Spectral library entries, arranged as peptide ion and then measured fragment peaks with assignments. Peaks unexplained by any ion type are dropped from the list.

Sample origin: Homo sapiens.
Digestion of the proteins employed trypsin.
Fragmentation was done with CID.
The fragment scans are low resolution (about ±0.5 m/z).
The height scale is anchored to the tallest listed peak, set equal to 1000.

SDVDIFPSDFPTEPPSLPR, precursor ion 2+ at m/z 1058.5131
1439.8 (1000) "y13"; 666.4 (928) "y6";
1450.7 (529) "b13"; 1440.8 (440) "y13 iso1";
993.6 (369) "y9"; 794.2 (308) "y14^2+";
1451.7 (282) "b13 iso1"; 1586.8 (251) "y14";
1140.8 (202) "y10"; 667.4 (172) "y6 iso1";
677.4 (172) "b6"; 1123.6 (152) "b10";
1432.7 (149) "b13-H2O"; 994.7 (119) "y9 iso1";
1587.9 (116) "y14 iso1"; 720.5 (72) "y13^2+";
1141.7 (70) "y10 iso1"; 1124.6 (66) "b10 iso1";
530.2 (65) "b5"; 1342.6 (64) "y12";
1255.8 (52) "y11"; 1845.9 (52) "b17 iso1";
1433.7 (50) "b13-H2O iso1"; 659.4 (50) "b6-H2O";
795.6 (41) "y7"; 1844.9 (37) "b17";
678.4 (35) "b6 iso1"; 976.5 (35) "b9";
1321.7 (31) "b12"; 417.2 (29) "b4";
774.4 (29) "b7"; 896.6 (27) "y8";
1343.8 (27) "y12 iso1"; 1105.5 (27) "b10-H2O";
958.5 (26) "b9-H2O"
Chance of being right: 99%

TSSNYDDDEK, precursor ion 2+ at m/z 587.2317
985.4 (1000) "y8"; 484.3 (677) "y8-H2O^2+";
578.4 (448) "p-H2O^2+"; 621.2 (409) "y5";
784.4 (386) "y6"; 898.4 (354) "y7";
986.5 (334) "y8 iso1"; 493.2 (162) "y8^2+";
536.6 (157) "y9^2+"; 276.1 (138) "b3 or y2";
553.2 (135) "b5"; 506.2 (120) "y4";
189.1 (112) "b2"; 785.4 (98) "y6 iso1";
899.3 (90) "y7 iso1"; 622.3 (84) "y5 iso1";
391.2 (67) "y3"; 372.1 (52) "b4-H2O";
783.3 (50) "b7"; 535.3 (46) "b5-H2O";
1072.5 (45) "y9"; 668.3 (35) "b6";
1027.4 (33) "b9"; 390.2 (30) "b4"
Chance of being right: 99%

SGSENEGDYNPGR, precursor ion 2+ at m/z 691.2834
778.4 (1000) "y7"; 329.1 (865) "y3";
443.2 (444) "y4"; 682.6 (345) "p-H2O^2+";
779.4 (309) "y7 iso1"; 606.3 (280) "y5";
1053.4 (274) "b10"; 907.4 (260) "y8";
1036.4 (216) "b10-NH3"; 1021.5 (212) "y9";
604.2 (180) "b6"; 721.3 (156) "y6";
939.4 (148) "b9"; 776.3 (147) "b8";
922.4 (131) "b9-NH3"; 1054.5 (119) "b10 iso1";
1022.5 (118) "y9 iso1"; 921.3 (105) "b9-H2O";
619.3 (103) "y11^2+"; 458.1 (99) "b5-NH3";
1037.3 (93) "b10-NH3 iso1"; 607.3 (89) "y5 iso1";
722.4 (79) "y6 iso1"; 586.2 (70) "b6-H2O";
475.1 (61) "b5"; 908.5 (60) "y8 iso1";
444.3 (58) "y4 iso1"; 661.2 (57) "b7";
457.3 (56) "b5-H2O"; 426.2 (46) "y4-NH3";
605.3 (41) "b6 iso1"; 343.1 (41) "b4-H2O"
Chance of being right: 99%

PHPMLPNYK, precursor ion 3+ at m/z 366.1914
521.3 (1000) "y4"; 261.2 (615) "y4^2+";
463.2 (601) "b4"; 288.7 (286) "b5^2+";
576.3 (211) "b5"; 522.3 (198) "y4 iso1";
431.8 (139) "y7^2+"; 464.2 (96) "b4 iso1";
235.1 (78) "b2"; 317.8 (68) "y5^2+";
634.4 (52) "y5"; 577.3 (47) "b5 iso1";
424.2 (46) "y3"; 232.2 (44) "b4^2+";
337.3 (30) "b6^2+"; 635.5 (13) "y5 iso1"
Chance of being right: 99%